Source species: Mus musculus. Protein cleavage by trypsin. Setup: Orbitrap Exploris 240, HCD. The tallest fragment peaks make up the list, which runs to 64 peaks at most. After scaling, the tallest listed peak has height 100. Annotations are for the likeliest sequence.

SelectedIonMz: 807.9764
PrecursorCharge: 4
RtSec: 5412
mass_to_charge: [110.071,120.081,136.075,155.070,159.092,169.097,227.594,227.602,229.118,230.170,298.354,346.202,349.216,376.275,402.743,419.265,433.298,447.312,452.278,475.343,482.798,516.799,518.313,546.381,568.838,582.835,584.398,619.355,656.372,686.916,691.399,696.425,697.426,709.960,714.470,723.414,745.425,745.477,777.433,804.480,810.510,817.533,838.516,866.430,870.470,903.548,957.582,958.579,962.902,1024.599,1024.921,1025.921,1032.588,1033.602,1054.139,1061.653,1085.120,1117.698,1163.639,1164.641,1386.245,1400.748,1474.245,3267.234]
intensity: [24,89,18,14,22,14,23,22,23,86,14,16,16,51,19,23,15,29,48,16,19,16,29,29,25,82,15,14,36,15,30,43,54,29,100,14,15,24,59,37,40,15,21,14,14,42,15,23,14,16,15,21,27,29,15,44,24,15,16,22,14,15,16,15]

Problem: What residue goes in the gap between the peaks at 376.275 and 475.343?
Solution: Gap: 99.068 | Match: valine (V) | Residue mass: 99.068

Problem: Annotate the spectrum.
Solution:
immonium F 120.08
immonium Y 136.08
immonium W 159.09
cleaved tag 230.17
y1+ 376.28
y2+ 475.34
b4++ 482.80
b5++ 518.31
b6++ 582.84
b7++ 656.37
y8++ 709.96
b12+++ 723.41
y9++ 745.48
b9++ 777.43
y5+ 817.53
y10++ 838.52
b10++ 870.47
y13-NH3++ 1024.60
y7+ 1061.65

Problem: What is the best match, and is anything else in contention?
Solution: [TMT6plex]-DK[TMT6plex]YVAEFLEWAK[TMT6plex]PFTQLVK[TMT6plex]
ID confidence: 99%